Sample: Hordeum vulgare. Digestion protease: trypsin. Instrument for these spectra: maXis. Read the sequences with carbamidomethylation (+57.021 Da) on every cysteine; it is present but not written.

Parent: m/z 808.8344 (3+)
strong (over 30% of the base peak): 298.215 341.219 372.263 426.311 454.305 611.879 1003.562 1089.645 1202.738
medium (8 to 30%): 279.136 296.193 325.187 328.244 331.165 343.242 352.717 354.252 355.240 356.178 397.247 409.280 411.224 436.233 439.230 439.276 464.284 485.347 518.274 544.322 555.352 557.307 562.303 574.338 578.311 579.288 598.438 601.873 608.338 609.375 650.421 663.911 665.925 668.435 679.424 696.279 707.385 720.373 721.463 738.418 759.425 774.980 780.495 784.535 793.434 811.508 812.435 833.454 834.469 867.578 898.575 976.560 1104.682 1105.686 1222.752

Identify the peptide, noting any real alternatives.
LLAGVTIAHGGVIPNINSVLLPKK 99%

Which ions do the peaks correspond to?
m/z 372.263: y3
m/z 454.305: b5
m/z 611.879: y11²⁺
m/z 341.219: int LAGV
m/z 1089.645: b12
m/z 1202.738: b13
m/z 298.215: b3
m/z 426.311: a5
m/z 555.352: b6
m/z 784.535: y7
m/z 485.347: y4
m/z 898.575: y8
m/z 598.438: y5
m/z 601.873: b13²⁺
m/z 1222.752: y11
m/z 650.421: b7-H2O
m/z 355.240: b4
m/z 668.435: b7
m/z 354.252: y3-H2O
m/z 774.980: y15²⁺
m/z 439.230: int PNIN
m/z 325.187: int IPN
m/z 721.463: b8-H2O